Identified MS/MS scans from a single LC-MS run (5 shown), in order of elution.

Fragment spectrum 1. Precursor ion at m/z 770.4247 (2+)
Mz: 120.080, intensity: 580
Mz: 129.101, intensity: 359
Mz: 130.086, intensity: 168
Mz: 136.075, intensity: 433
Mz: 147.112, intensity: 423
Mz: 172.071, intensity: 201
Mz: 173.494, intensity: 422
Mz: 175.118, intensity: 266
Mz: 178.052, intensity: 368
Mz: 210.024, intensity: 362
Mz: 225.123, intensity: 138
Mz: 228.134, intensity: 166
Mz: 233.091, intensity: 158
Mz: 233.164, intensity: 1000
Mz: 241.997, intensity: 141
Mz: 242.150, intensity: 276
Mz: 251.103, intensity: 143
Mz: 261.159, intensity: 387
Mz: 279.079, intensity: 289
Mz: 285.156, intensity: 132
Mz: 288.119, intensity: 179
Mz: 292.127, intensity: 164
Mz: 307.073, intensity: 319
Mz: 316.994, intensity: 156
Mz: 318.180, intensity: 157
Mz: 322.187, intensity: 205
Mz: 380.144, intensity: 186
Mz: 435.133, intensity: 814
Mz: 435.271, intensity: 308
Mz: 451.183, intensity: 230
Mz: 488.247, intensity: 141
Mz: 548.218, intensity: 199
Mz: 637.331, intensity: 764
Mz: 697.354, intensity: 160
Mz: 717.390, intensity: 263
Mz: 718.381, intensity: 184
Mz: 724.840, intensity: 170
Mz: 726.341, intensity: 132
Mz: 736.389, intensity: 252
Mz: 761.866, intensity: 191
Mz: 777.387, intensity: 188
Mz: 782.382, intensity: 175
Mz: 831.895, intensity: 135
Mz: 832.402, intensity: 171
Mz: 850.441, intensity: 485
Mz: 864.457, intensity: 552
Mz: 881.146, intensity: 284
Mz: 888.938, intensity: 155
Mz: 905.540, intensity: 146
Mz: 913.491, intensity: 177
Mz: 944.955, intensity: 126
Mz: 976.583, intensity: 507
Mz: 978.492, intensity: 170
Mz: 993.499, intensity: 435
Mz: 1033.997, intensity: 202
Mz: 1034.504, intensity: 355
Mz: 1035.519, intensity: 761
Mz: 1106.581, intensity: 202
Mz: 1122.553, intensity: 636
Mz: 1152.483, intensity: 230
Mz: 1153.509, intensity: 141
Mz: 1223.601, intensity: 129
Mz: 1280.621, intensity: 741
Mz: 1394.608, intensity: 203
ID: YSEAIAQYQLIIK 90%
Formula: C72H114N16O21
Bonds covered: 6 of 12
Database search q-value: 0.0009
Protein's organism: Mus musculus
Assignments:
Mz: 120.080, intensity: 580, ion: ?
Mz: 129.101, intensity: 359, ion: y1-H2O+
Mz: 130.086, intensity: 168, ion: y1-NH3+
Mz: 136.075, intensity: 433, ion: imm(Y)
Mz: 147.112, intensity: 423, ion: y1+
Mz: 172.071, intensity: 201, ion: ?
Mz: 173.494, intensity: 422, ion: ?
Mz: 175.118, intensity: 266, ion: ?
Mz: 178.052, intensity: 368, ion: ?
Mz: 210.024, intensity: 362, ion: ?
Mz: 225.123, intensity: 138, ion: ?
Mz: 228.134, intensity: 166, ion: ?
Mz: 233.091, intensity: 158, ion: b2-H2O+
Mz: 233.164, intensity: 1000, ion: ?
Mz: 241.997, intensity: 141, ion: ?
Mz: 242.150, intensity: 276, ion: ?
Mz: 251.103, intensity: 143, ion: b2+
Mz: 261.159, intensity: 387, ion: ?
Mz: 279.079, intensity: 289, ion: ?
Mz: 285.156, intensity: 132, ion: ?
Mz: 288.119, intensity: 179, ion: ?
Mz: 292.127, intensity: 164, ion: ?
Mz: 307.073, intensity: 319, ion: ?
Mz: 316.994, intensity: 156, ion: ?
Mz: 318.180, intensity: 157, ion: ?
Mz: 322.187, intensity: 205, ion: ?
Mz: 380.144, intensity: 186, ion: b3+
Mz: 435.133, intensity: 814, ion: ?
Mz: 435.271, intensity: 308, ion: ?
Mz: 451.183, intensity: 230, ion: b4+
Mz: 488.247, intensity: 141, ion: ?
Mz: 548.218, intensity: 199, ion: ?
Mz: 637.331, intensity: 764, ion: ?
Mz: 697.354, intensity: 160, ion: ?
Mz: 717.390, intensity: 263, ion: ?
Mz: 718.381, intensity: 184, ion: ?
Mz: 724.840, intensity: 170, ion: ?
Mz: 726.341, intensity: 132, ion: ?
Mz: 736.389, intensity: 252, ion: ?
Mz: 761.866, intensity: 191, ion: ?
Mz: 777.387, intensity: 188, ion: ?
Mz: 782.382, intensity: 175, ion: ?
Mz: 831.895, intensity: 135, ion: ?
Mz: 832.402, intensity: 171, ion: ?
Mz: 850.441, intensity: 485, ion: ?
Mz: 864.457, intensity: 552, ion: ?
Mz: 881.146, intensity: 284, ion: ?
Mz: 888.938, intensity: 155, ion: ?
Mz: 905.540, intensity: 146, ion: y7+
Mz: 913.491, intensity: 177, ion: ?
Mz: 944.955, intensity: 126, ion: ?
Mz: 976.583, intensity: 507, ion: y8+
Mz: 978.492, intensity: 170, ion: ?
Mz: 993.499, intensity: 435, ion: ?
Mz: 1033.997, intensity: 202, ion: ?
Mz: 1034.504, intensity: 355, ion: ?
Mz: 1035.519, intensity: 761, ion: ?
Mz: 1106.581, intensity: 202, ion: ?
Mz: 1122.553, intensity: 636, ion: ?
Mz: 1152.483, intensity: 230, ion: ?
Mz: 1153.509, intensity: 141, ion: ?
Mz: 1223.601, intensity: 129, ion: ?
Mz: 1280.621, intensity: 741, ion: ?
Mz: 1394.608, intensity: 203, ion: ?
Likely co-fragmented peptide: FLGTSGQNVSDIFR (2+, m/z 770.89): y1+ (175.118), b2+ (261.159), b3+ (318.180), y2+ (322.187), y3+ (435.271), y5+ (637.331), y7+ (850.441), y8+ (978.492), y9+ (1035.519), y10+ (1122.553), y11+ (1223.601), y12+ (1280.621)

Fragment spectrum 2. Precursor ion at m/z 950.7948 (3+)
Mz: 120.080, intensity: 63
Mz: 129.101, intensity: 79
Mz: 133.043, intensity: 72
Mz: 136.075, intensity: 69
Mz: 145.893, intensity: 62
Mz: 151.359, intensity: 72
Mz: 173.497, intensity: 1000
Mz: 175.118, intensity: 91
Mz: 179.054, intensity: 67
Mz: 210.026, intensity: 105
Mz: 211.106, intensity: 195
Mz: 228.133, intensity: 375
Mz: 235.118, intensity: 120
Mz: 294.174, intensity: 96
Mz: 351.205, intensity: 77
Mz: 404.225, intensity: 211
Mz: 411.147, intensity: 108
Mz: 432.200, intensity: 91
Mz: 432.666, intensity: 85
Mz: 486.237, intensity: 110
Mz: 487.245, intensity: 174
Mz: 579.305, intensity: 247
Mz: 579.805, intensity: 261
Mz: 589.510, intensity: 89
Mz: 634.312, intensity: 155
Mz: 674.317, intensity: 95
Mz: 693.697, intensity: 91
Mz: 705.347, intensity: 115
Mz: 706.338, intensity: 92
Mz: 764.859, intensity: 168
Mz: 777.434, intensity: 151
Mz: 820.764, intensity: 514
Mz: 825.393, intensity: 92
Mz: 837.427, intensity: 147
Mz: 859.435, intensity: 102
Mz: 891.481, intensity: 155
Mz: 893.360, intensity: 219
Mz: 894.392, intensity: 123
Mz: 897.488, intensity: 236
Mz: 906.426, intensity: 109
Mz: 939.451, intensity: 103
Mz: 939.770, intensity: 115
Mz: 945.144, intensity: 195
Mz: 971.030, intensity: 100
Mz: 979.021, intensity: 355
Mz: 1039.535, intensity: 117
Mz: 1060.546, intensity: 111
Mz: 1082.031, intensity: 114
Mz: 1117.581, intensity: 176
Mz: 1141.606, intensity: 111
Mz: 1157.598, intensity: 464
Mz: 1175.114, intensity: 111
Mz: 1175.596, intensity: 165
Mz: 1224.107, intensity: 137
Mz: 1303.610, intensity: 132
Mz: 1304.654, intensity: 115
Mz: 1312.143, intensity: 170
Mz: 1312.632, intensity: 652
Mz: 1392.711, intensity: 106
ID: VQGGC[+57.0215]DGTHPHLSLSFPYGQLTFGFK 90%
Formula: C130H188N34O37S
Bonds covered: 7 of 25
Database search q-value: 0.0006
Protein's organism: Mus musculus
Assignments:
Mz: 120.080, intensity: 63, ion: imm(F)
Mz: 129.101, intensity: 79, ion: y1-H2O+
Mz: 133.043, intensity: 72, ion: imm(C(cam))
Mz: 136.075, intensity: 69, ion: imm(Y)
Mz: 145.893, intensity: 62, ion: ?
Mz: 151.359, intensity: 72, ion: ?
Mz: 173.497, intensity: 1000, ion: ?
Mz: 175.118, intensity: 91, ion: ?
Mz: 179.054, intensity: 67, ion: ?
Mz: 210.026, intensity: 105, ion: ?
Mz: 211.106, intensity: 195, ion: b2-NH3+
Mz: 228.133, intensity: 375, ion: b2+
Mz: 235.118, intensity: 120, ion: ?
Mz: 294.174, intensity: 96, ion: ?
Mz: 351.205, intensity: 77, ion: y3+
Mz: 404.225, intensity: 211, ion: ?
Mz: 411.147, intensity: 108, ion: ?
Mz: 432.200, intensity: 91, ion: ?
Mz: 432.666, intensity: 85, ion: ?
Mz: 486.237, intensity: 110, ion: ?
Mz: 487.245, intensity: 174, ion: ?
Mz: 579.305, intensity: 247, ion: y10++
Mz: 579.805, intensity: 261, ion: y10++ 13C
Mz: 589.510, intensity: 89, ion: ?
Mz: 634.312, intensity: 155, ion: ?
Mz: 674.317, intensity: 95, ion: ?
Mz: 693.697, intensity: 91, ion: ?
Mz: 705.347, intensity: 115, ion: ?
Mz: 706.338, intensity: 92, ion: ?
Mz: 764.859, intensity: 168, ion: b15-H2O++
Mz: 777.434, intensity: 151, ion: ?
Mz: 820.764, intensity: 514, ion: ?
Mz: 825.393, intensity: 92, ion: ?
Mz: 837.427, intensity: 147, ion: ?
Mz: 859.435, intensity: 102, ion: ?
Mz: 891.481, intensity: 155, ion: ?
Mz: 893.360, intensity: 219, ion: ?
Mz: 894.392, intensity: 123, ion: ?
Mz: 897.488, intensity: 236, ion: y8+
Mz: 906.426, intensity: 109, ion: ?
Mz: 939.451, intensity: 103, ion: ?
Mz: 939.770, intensity: 115, ion: ?
Mz: 945.144, intensity: 195, ion: ?
Mz: 971.030, intensity: 100, ion: ?
Mz: 979.021, intensity: 355, ion: ?
Mz: 1039.535, intensity: 117, ion: ?
Mz: 1060.546, intensity: 111, ion: y9+
Mz: 1082.031, intensity: 114, ion: ?
Mz: 1117.581, intensity: 176, ion: y20++
Mz: 1141.606, intensity: 111, ion: ?
Mz: 1157.598, intensity: 464, ion: y10+
Mz: 1175.114, intensity: 111, ion: ?
Mz: 1175.596, intensity: 165, ion: ?
Mz: 1224.107, intensity: 137, ion: ?
Mz: 1303.610, intensity: 132, ion: y24-NH3++
Mz: 1304.654, intensity: 115, ion: y11+
Mz: 1312.143, intensity: 170, ion: y24++
Mz: 1312.632, intensity: 652, ion: ?
Mz: 1392.711, intensity: 106, ion: ?

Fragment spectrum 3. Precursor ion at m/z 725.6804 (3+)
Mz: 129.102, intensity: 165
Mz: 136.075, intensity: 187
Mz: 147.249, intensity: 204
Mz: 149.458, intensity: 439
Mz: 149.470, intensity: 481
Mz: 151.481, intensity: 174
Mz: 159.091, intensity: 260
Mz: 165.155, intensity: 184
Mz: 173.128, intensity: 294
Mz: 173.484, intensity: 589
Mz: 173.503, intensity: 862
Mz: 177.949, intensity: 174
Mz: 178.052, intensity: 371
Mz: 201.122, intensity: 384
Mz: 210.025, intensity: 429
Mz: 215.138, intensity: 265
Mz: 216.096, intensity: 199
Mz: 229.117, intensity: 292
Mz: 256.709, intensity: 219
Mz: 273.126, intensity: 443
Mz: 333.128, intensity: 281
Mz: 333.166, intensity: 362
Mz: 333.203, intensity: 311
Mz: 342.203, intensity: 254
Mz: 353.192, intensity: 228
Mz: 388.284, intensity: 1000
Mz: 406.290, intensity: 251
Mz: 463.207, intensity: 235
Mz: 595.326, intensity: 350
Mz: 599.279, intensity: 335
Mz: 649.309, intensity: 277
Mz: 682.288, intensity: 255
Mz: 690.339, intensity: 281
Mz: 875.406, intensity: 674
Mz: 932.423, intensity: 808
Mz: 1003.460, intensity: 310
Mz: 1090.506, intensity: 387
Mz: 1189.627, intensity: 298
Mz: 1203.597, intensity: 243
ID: [+42.0106]-MVTPAMAEVLSAGPESVAGC[+57.0215]R 90%
Formula: C90H151N25O31S3
Bonds covered: 8 of 20
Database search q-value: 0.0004
Protein's organism: Mus musculus
Assignments:
Mz: 129.102, intensity: 165, ion: ?
Mz: 136.075, intensity: 187, ion: ?
Mz: 147.249, intensity: 204, ion: ?
Mz: 149.458, intensity: 439, ion: ?
Mz: 149.470, intensity: 481, ion: ?
Mz: 151.481, intensity: 174, ion: ?
Mz: 159.091, intensity: 260, ion: ?
Mz: 165.155, intensity: 184, ion: ?
Mz: 173.128, intensity: 294, ion: ?
Mz: 173.484, intensity: 589, ion: ?
Mz: 173.503, intensity: 862, ion: ?
Mz: 177.949, intensity: 174, ion: ?
Mz: 178.052, intensity: 371, ion: ?
Mz: 201.122, intensity: 384, ion: ?
Mz: 210.025, intensity: 429, ion: ?
Mz: 215.138, intensity: 265, ion: ?
Mz: 216.096, intensity: 199, ion: internal-SAG
Mz: 229.117, intensity: 292, ion: ?
Mz: 256.709, intensity: 219, ion: ?
Mz: 273.126, intensity: 443, ion: b2+
Mz: 333.128, intensity: 281, ion: ?
Mz: 333.166, intensity: 362, ion: ?
Mz: 333.203, intensity: 311, ion: ?
Mz: 342.203, intensity: 254, ion: internal-EVL
Mz: 353.192, intensity: 228, ion: ?
Mz: 388.284, intensity: 1000, ion: ?
Mz: 406.290, intensity: 251, ion: ?
Mz: 463.207, intensity: 235, ion: y4+
Mz: 595.326, intensity: 350, ion: ?
Mz: 599.279, intensity: 335, ion: ?
Mz: 649.309, intensity: 277, ion: y6+
Mz: 682.288, intensity: 255, ion: ?
Mz: 690.339, intensity: 281, ion: ?
Mz: 875.406, intensity: 674, ion: y8+
Mz: 932.423, intensity: 808, ion: y9+
Mz: 1003.460, intensity: 310, ion: y10+
Mz: 1090.506, intensity: 387, ion: y11+
Mz: 1189.627, intensity: 298, ion: ?
Mz: 1203.597, intensity: 243, ion: y12+

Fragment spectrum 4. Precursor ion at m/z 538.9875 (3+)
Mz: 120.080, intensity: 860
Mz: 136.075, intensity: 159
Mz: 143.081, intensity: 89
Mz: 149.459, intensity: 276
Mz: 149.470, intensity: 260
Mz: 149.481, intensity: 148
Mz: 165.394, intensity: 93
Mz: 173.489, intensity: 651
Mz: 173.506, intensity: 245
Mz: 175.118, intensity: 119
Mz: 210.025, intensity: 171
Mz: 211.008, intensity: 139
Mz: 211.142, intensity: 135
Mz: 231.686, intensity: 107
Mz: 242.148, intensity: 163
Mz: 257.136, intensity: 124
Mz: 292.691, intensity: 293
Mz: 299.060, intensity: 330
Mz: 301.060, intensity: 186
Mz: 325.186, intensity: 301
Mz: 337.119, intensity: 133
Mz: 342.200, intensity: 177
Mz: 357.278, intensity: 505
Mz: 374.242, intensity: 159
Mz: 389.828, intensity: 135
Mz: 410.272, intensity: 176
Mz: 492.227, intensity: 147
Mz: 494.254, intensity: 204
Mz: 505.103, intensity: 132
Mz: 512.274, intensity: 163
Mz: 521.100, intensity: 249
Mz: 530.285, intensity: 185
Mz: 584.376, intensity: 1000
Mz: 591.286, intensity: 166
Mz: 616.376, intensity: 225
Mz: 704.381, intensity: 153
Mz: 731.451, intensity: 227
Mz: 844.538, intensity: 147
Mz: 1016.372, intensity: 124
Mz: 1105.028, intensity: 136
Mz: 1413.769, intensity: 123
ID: STLEVLQLFPINIK 90%
Formula: C76H127N17O21
Bonds covered: 5 of 13
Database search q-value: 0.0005
Protein's organism: Mus musculus
Assignments:
Mz: 120.080, intensity: 860, ion: imm(F)
Mz: 136.075, intensity: 159, ion: ?
Mz: 143.081, intensity: 89, ion: ?
Mz: 149.459, intensity: 276, ion: ?
Mz: 149.470, intensity: 260, ion: ?
Mz: 149.481, intensity: 148, ion: ?
Mz: 165.394, intensity: 93, ion: ?
Mz: 173.489, intensity: 651, ion: ?
Mz: 173.506, intensity: 245, ion: ?
Mz: 175.118, intensity: 119, ion: ?
Mz: 210.025, intensity: 171, ion: ?
Mz: 211.008, intensity: 139, ion: ?
Mz: 211.142, intensity: 135, ion: ?
Mz: 231.686, intensity: 107, ion: ?
Mz: 242.148, intensity: 163, ion: ?
Mz: 257.136, intensity: 124, ion: ?
Mz: 292.691, intensity: 293, ion: y5++
Mz: 299.060, intensity: 330, ion: ?
Mz: 301.060, intensity: 186, ion: ?
Mz: 325.186, intensity: 301, ion: internal-PIN
Mz: 337.119, intensity: 133, ion: ?
Mz: 342.200, intensity: 177, ion: ?
Mz: 357.278, intensity: 505, ion: ?
Mz: 374.242, intensity: 159, ion: y3+
Mz: 389.828, intensity: 135, ion: ?
Mz: 410.272, intensity: 176, ion: ?
Mz: 492.227, intensity: 147, ion: ?
Mz: 494.254, intensity: 204, ion: ?
Mz: 505.103, intensity: 132, ion: ?
Mz: 512.274, intensity: 163, ion: b5-H2O+
Mz: 521.100, intensity: 249, ion: ?
Mz: 530.285, intensity: 185, ion: b5+
Mz: 584.376, intensity: 1000, ion: y5+
Mz: 591.286, intensity: 166, ion: ?
Mz: 616.376, intensity: 225, ion: ?
Mz: 704.381, intensity: 153, ion: ?
Mz: 731.451, intensity: 227, ion: y6+
Mz: 844.538, intensity: 147, ion: y7+
Mz: 1016.372, intensity: 124, ion: ?
Mz: 1105.028, intensity: 136, ion: ?
Mz: 1413.769, intensity: 123, ion: ?

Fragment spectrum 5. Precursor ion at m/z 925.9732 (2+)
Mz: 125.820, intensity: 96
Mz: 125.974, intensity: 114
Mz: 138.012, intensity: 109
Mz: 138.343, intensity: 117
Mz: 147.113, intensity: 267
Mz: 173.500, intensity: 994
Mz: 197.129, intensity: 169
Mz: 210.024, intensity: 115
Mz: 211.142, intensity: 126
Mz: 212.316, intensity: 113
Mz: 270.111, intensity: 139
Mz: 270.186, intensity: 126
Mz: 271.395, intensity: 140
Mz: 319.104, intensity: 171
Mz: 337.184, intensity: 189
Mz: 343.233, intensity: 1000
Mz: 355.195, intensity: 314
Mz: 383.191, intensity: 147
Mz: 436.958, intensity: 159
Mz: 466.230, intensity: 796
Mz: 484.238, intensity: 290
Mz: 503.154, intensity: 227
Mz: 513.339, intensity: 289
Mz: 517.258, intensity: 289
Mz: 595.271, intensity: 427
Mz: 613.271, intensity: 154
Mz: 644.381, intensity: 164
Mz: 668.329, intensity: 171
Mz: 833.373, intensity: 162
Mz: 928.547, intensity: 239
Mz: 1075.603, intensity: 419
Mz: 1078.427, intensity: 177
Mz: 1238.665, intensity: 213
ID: [-17.0265]-QGTLTEYFNGLMGLPVK 99%
Formula: C85H131N19O25S
Bonds covered: 10 of 16
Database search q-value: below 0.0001
Protein's organism: Mus musculus
Assignments:
Mz: 125.820, intensity: 96, ion: ?
Mz: 125.974, intensity: 114, ion: ?
Mz: 138.012, intensity: 109, ion: ?
Mz: 138.343, intensity: 117, ion: ?
Mz: 147.113, intensity: 267, ion: y1+
Mz: 173.500, intensity: 994, ion: ?
Mz: 197.129, intensity: 169, ion: internal-PV
Mz: 210.024, intensity: 115, ion: ?
Mz: 211.142, intensity: 126, ion: internal-LP
Mz: 212.316, intensity: 113, ion: ?
Mz: 270.111, intensity: 139, ion: b3+
Mz: 270.186, intensity: 126, ion: ?
Mz: 271.395, intensity: 140, ion: ?
Mz: 319.104, intensity: 171, ion: ?
Mz: 337.184, intensity: 189, ion: ?
Mz: 343.233, intensity: 1000, ion: y3+
Mz: 355.195, intensity: 314, ion: a4+
Mz: 383.191, intensity: 147, ion: b4+
Mz: 436.958, intensity: 159, ion: ?
Mz: 466.230, intensity: 796, ion: b5-H2O+
Mz: 484.238, intensity: 290, ion: b5+
Mz: 503.154, intensity: 227, ion: ?
Mz: 513.339, intensity: 289, ion: y5+
Mz: 517.258, intensity: 289, ion: ?
Mz: 595.271, intensity: 427, ion: b6-H2O+
Mz: 613.271, intensity: 154, ion: b6+
Mz: 644.381, intensity: 164, ion: y6+
Mz: 668.329, intensity: 171, ion: ?
Mz: 833.373, intensity: 162, ion: ?
Mz: 928.547, intensity: 239, ion: y9+
Mz: 1075.603, intensity: 419, ion: y10+
Mz: 1078.427, intensity: 177, ion: ?
Mz: 1238.665, intensity: 213, ion: y11+

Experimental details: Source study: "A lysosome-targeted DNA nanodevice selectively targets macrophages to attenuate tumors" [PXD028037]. Biological source: Mus musculus. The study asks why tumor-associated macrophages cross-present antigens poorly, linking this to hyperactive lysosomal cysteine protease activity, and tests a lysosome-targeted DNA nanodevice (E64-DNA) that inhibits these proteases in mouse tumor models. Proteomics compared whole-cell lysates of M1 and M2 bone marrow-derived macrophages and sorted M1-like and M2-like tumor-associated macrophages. Cells lysed in 4% sodium deoxycholate, reduced with DTT, alkylated with iodoacetamide, trypsin digested overnight, SDC removed by TFA precipitation, desalted on Oasis HLB µElution plate; LC-MS/MS on Orbitrap Fusion Lumos. For digestion, trypsin was used. Instrument and fragmentation method: Orbitrap Fusion Lumos, HCD.